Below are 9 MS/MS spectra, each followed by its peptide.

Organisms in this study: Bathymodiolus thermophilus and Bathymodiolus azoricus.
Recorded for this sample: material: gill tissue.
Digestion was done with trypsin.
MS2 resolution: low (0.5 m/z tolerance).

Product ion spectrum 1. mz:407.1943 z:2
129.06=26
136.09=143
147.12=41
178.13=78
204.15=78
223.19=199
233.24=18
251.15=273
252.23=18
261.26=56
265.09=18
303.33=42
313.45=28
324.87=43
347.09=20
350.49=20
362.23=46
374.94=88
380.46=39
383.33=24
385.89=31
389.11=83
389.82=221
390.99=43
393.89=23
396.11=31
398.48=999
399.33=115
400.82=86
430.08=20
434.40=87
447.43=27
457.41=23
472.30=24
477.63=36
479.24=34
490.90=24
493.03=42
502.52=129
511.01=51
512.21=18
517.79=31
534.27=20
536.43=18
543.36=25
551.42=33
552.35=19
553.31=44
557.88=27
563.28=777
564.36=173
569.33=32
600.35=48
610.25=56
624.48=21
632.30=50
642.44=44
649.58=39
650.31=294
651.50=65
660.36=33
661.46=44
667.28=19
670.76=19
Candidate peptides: {"YSEMVGK": 0.99}
What each peak is: 129.06 [y1-18]; 147.12 [y1]; 204.15 [y2]; 223.19 [a2]; 251.15 [b2]; 303.33 [y3]; 362.23 [b3-18]; 398.48 [precursor-18^2+]; 434.40 [y4]; 563.28 [y5]; 564.36 [y5 13C]; 610.25 [b5]; 632.30 [y6-18]; 650.31 [y6]; 651.50 [y6 13C]; 667.28 [b6]

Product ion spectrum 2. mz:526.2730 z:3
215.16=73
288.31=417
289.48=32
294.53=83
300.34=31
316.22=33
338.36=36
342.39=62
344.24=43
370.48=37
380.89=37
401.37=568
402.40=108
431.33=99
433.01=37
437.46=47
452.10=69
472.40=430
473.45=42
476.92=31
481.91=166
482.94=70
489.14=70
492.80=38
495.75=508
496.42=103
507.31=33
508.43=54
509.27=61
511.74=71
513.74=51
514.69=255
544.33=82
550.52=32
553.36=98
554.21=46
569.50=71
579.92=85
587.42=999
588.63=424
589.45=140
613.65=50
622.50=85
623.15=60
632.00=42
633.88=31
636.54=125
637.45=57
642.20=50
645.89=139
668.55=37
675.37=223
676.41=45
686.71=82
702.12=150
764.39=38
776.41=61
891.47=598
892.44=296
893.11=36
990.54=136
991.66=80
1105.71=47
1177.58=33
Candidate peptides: {"LPMFGETDVDAILR": 0.99}
What each peak is: 288.31 [y2]; 294.53 [y5^2+]; 342.39 [b3]; 401.37 [y3]; 402.40 [y3 13C]; 472.40 [y4]; 473.45 [y4 13C]; 495.75 [b9^2+]; 544.33 [b10-18^2+]; 553.36 [b10^2+]; 569.50 [y5-18]; 579.92 [b11-18^2+]; 587.42 [y5]; 636.54 [b12-18^2+]; 668.55 [y6-18]; 675.37 [b6]; 676.41 [b6 13C]; 702.12 [b13^2+]; 776.41 [b7]; 891.47 [b8]; 892.44 [b8 13C]; 990.54 [b9]; 991.66 [b9 13C]; 1105.71 [b10]

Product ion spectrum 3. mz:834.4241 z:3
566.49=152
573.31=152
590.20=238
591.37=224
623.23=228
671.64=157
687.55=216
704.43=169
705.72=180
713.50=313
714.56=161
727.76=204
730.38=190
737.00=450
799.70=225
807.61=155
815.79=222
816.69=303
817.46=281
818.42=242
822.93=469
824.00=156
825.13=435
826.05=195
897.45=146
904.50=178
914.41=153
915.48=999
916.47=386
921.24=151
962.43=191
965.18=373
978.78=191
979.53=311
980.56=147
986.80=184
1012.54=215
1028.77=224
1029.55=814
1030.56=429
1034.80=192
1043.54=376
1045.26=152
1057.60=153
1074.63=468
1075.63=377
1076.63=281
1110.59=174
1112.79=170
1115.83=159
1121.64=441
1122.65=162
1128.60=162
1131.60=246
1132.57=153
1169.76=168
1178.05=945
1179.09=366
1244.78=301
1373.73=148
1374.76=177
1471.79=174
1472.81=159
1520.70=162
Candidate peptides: {"IGIVNFMEGIGLEVNPNMVDSPR": 0.90}
What each peak is: 566.49 [b11^2+]; 573.31 [y5]; 623.23 [b12^2+]; 687.55 [b13^2+]; 704.43 [y6]; 737.00 [b14^2+]; 799.70 [y15^2+]; 818.42 [y7]; 897.45 [y8-18]; 904.50 [b8]; 915.48 [y8]; 916.47 [y8 13C]; 965.18 [b18^2+]; 1012.54 [y9-17]; 1029.55 [y9]; 1030.56 [y9 13C]; 1057.60 [b10-17]; 1074.63 [b10]; 1075.63 [b10 13C]; 1110.59 [y10-18]; 1115.83 [b21^2+]; 1128.60 [y10]; 1131.60 [b11]; 1132.57 [b11 13C]; 1244.78 [b12]; 1373.73 [b13]

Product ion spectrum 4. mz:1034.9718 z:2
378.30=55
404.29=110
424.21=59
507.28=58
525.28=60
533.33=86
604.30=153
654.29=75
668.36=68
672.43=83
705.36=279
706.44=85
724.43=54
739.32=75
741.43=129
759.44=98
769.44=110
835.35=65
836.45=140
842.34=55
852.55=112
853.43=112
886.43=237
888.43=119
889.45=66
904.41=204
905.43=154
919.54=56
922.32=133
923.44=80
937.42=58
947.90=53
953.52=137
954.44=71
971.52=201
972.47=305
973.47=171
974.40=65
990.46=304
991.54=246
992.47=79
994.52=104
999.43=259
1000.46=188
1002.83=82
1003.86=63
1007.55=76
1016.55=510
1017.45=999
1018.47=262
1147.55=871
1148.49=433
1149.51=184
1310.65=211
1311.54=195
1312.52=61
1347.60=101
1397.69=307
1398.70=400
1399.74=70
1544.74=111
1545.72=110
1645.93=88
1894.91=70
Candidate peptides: {"M[Oxidation]FETFSYLPTMTAEQTR": 0.99}
What each peak is: 404.29 [y3]; 424.21 [b3]; 507.28 [b4-18]; 525.28 [b4]; 533.33 [y4]; 604.30 [y5]; 654.29 [b5-18]; 672.43 [b5]; 705.36 [y6]; 706.44 [y6 13C]; 741.43 [b6-18]; 759.44 [b6]; 836.45 [y7]; 904.41 [b7-18]; 919.54 [y8-18]; 922.32 [b7]; 923.44 [b7 13C]; 937.42 [y8]; 1007.55 [a8]; 1017.45 [b8-18 or y9-17]; 1147.55 [y10]; 1148.49 [y10 13C]; 1310.65 [y11]; 1311.54 [y11 13C]; 1397.69 [y12]; 1544.74 [y13]; 1545.72 [y13 13C]; 1645.93 [y14]; 1894.91 [b16]

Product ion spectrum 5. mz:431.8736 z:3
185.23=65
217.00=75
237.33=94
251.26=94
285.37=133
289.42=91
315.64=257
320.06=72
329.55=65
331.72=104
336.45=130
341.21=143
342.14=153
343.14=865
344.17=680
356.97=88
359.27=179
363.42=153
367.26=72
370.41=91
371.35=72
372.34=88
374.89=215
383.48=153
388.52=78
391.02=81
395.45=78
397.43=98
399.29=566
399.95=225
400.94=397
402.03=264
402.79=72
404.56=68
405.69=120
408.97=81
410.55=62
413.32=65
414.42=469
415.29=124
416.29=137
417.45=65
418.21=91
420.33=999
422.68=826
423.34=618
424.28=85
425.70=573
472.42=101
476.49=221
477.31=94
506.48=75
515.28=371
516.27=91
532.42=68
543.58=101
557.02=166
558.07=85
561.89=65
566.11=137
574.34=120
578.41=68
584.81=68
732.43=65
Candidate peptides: {"YTNHNSTITDK": 0.99}
What each peak is: 289.42 [y5^2+]; 315.64 [b5^2+]; 359.27 [b6^2+]; 515.28 [y9^2+]; 574.34 [b10^2+]

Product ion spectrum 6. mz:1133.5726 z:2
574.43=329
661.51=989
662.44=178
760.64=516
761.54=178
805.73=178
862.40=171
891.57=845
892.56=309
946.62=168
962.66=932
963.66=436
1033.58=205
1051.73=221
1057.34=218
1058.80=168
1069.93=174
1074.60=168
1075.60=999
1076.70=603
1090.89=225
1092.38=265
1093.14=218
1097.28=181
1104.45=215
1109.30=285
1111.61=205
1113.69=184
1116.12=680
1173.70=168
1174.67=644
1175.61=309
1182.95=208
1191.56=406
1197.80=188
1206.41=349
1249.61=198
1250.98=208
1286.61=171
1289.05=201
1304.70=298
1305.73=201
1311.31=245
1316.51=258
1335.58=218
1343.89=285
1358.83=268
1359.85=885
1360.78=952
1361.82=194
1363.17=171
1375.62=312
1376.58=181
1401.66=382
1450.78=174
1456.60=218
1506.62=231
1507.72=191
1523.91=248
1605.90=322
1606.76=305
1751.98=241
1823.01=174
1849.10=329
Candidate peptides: {"VTQDADNYGQVLAMVSGVGTIK": 0.99}
What each peak is: 574.43 [y6]; 661.51 [y7]; 662.44 [y7 13C]; 760.64 [y8]; 761.54 [y8 13C]; 891.57 [y9]; 892.56 [y9 13C]; 946.62 [b9-18]; 962.66 [y10]; 963.66 [y10 13C]; 1033.58 [y20^2+]; 1074.60 [b10-18]; 1075.60 [y11]; 1076.70 [y11 13C]; 1092.38 [b10]; 1173.70 [b11-18]; 1174.67 [y12]; 1175.61 [y12 13C]; 1191.56 [b11]; 1286.61 [b12-18]; 1304.70 [b12]; 1305.73 [b12 13C]; 1358.83 [b13-17]; 1359.85 [y14]; 1375.62 [b13]; 1376.58 [b13 13C]; 1506.62 [b14]; 1507.72 [b14 13C]; 1605.90 [b15]; 1606.76 [b15 13C]; 1751.98 [y17]; 1823.01 [y18]; 1849.10 [b18]

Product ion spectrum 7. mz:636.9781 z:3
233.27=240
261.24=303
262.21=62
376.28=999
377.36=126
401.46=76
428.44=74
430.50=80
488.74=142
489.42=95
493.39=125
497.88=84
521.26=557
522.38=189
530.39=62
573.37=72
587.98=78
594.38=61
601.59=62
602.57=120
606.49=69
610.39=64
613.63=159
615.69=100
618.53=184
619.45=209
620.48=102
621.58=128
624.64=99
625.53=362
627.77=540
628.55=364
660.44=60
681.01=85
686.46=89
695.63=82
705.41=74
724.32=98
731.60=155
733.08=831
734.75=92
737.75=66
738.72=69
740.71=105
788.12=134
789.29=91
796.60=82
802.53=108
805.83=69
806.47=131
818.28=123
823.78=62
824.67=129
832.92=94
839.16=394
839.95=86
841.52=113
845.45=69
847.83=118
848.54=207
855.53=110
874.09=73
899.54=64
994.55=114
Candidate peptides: {"TITISDNGIGMTESEVNK": 0.90}
What each peak is: 261.24 [y2]; 489.42 [y4 or y9-17^2+]; 497.88 [y9^2+]; 705.41 [y6]; 740.71 [y14^2+]; 802.53 [b8]; 806.47 [y7]; 847.83 [y16^2+]; 994.55 [y9]

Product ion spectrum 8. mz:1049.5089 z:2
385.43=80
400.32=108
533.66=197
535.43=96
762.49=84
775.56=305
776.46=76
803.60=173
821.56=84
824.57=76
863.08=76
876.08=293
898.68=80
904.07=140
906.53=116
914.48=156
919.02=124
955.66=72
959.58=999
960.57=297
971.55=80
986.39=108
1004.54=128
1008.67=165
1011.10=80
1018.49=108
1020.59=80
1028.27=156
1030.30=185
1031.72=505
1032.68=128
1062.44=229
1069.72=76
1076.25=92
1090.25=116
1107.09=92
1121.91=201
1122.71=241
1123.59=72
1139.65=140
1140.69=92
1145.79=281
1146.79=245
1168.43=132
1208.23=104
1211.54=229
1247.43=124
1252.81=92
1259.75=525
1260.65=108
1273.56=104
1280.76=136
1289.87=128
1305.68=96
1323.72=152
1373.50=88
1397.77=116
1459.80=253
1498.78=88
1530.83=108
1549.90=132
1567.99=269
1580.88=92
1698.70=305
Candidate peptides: {"SLFYGASINDAPSPFMPQR": 0.99}
What each peak is: 400.32 [y3]; 775.56 [y6]; 776.46 [y6 13C]; 821.56 [b8-18]; 876.08 [y16^2+]; 959.58 [y8]; 960.57 [y8 13C]; 1122.71 [b11-17]; 1123.59 [b11-17 13C]; 1139.65 [b11]; 1140.69 [b11 13C]; 1145.79 [y10]; 1146.79 [y10 13C]; 1259.75 [y11]; 1260.65 [y11 13C]; 1305.68 [b13-18]; 1323.72 [b13]; 1459.80 [y13]; 1530.83 [y14]; 1549.90 [b15-18]; 1567.99 [b15]; 1698.70 [b16]

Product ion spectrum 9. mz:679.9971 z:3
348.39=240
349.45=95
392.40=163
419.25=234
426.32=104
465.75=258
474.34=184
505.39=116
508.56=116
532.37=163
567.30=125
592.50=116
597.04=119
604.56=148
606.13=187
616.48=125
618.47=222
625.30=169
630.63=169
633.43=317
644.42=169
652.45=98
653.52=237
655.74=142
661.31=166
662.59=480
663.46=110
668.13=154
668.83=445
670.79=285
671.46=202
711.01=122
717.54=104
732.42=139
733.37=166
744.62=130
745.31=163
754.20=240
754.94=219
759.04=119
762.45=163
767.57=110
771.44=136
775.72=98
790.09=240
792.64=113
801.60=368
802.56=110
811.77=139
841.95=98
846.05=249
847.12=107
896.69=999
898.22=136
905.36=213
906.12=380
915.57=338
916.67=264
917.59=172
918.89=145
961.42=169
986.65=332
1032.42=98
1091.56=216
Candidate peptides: {"VEYILDGGDEWQTLASNK": 0.99}
What each peak is: 348.39 [y3]; 419.25 [y4]; 505.39 [b4]; 532.37 [y5]; 618.47 [b5]; 633.43 [y6]; 653.52 [y12^2+]; 711.01 [y13^2+]; 733.37 [b6]; 754.20 [b13^2+]; 762.45 [a7]; 767.57 [y14^2+]; 801.60 [b14-18^2+]; 846.05 [b15^2+]; 896.69 [y16-18^2+]; 1091.56 [b10]